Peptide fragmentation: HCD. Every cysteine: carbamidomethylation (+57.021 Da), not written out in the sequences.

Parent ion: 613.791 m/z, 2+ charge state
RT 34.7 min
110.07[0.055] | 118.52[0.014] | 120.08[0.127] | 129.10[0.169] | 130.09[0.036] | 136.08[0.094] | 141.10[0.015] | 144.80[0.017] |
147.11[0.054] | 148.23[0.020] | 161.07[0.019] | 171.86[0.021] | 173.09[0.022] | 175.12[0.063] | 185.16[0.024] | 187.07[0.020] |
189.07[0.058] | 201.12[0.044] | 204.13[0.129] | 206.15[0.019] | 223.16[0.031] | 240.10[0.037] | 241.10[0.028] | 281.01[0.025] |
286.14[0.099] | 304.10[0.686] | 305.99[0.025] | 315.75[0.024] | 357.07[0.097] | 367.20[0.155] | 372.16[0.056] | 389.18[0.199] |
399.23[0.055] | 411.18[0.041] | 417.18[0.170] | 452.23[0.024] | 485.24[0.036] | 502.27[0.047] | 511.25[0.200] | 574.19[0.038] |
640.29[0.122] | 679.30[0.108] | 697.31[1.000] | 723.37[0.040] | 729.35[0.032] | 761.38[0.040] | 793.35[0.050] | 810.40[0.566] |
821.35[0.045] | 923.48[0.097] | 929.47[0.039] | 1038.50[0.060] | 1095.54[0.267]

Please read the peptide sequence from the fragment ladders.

Precursor at m/z 613.791 and 2+, hence neutral mass 1225.567 Da.

Start at 19.018 (water plus a proton) and follow the y series from the C-terminus:
y1 147.11: +128.09 = K
y2 204.13: +57.02 = G
y3 367.20: +163.07 = Y
y5 511.25: +144.05 = tentatively G + S, order unknown
y6 640.29: +129.04 = E
y7 697.31: +57.02 = G
y8 810.40: +113.09 = L/I
y9 923.48: +113.08 = L/I
y10 1038.50: +115.02 = D
y11 1095.54: +57.04 = G
What remains between the final y ion and the whole peptide (MH+)? 131.03 = M

b series from the N-terminal end, starting value H+ (1.007):
b2 189.07: +188.06 = tentatively G + M, or S + T, order unknown
b3 304.10: +115.03 = D
b4 417.18: +113.08 = L/I

These steps get as far as MGDLLGE{144.05}YGK, leaving the gaps open. L is written for L/I.

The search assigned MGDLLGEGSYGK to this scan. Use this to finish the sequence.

The gap of 144.05 is GS, calculated 144.053.
The whole peptide comes to 1225.565 Da, against 1225.567 measured.

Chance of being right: 99%
Labelled peaks:
147.11: y1
204.13: y2
367.20: y3
511.25: y5
640.29: y6
697.31: y7
810.40: y8
923.48: y9
1038.50: y10
1095.54: y11
189.07: b2
304.10: b3
417.18: b4
129.10: y1-H2O
130.09: y1-NH3
679.30: y7-H2O
161.07: a2
389.18: a4
187.07: internal-GE
286.14: internal-GDL
399.23: internal-GDLL
136.08: immonium Y